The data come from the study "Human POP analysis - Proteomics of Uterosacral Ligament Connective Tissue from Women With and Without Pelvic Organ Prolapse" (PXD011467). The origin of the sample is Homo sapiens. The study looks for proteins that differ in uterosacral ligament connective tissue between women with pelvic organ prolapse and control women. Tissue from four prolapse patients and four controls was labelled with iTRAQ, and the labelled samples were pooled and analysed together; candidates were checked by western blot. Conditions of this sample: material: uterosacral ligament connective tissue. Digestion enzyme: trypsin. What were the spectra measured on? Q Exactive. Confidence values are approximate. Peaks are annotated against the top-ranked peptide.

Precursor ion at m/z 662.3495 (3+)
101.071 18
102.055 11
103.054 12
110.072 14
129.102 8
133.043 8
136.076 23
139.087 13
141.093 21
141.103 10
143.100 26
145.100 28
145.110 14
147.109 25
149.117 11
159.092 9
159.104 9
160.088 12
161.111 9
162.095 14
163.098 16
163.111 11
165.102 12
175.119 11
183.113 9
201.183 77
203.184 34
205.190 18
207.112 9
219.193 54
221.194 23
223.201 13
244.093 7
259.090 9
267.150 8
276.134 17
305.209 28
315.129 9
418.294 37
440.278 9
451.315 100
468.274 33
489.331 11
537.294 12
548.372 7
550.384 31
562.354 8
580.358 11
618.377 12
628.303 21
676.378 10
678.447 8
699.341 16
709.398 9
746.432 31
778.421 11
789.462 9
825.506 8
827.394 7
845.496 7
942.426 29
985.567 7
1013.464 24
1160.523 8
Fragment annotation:
- y1 +K(+304.21), 451.315
- y2 +V, 550.384
- y3 +Q, 678.447
- y4 +F, 825.506
- b1 +(+304.21)-Y, 468.274
- b2 +C(+57.02), 628.303
- b3 +A, 699.341
- b4 +Q, 827.394
- b5 +D, 942.426
- b6 +A, 1013.464
- b7 +F, 1160.523
- a1, 440.278
- int AQD, 315.129
- Imm-Q, 101.071
- Imm-C(cam), 133.043
- Imm-Y, 136.076
- whole tag, 305.209
Proposed peptide: (+304.21)-YC(+57.02)AQDAFFQVK(+304.21) (prob. 99%)
Share of listed intensity explained: 34%; Bond coverage: 10 of 10; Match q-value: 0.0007; Protein: Delta(3,5)-Delta(2,4)-dienoyl-CoA isomerase, mitochondrial (ECH1, Q13011); Location: 186-196; Organism: Homo sapiens; Neutral mass: 1984.027 Da; Order not shown by the fragments: none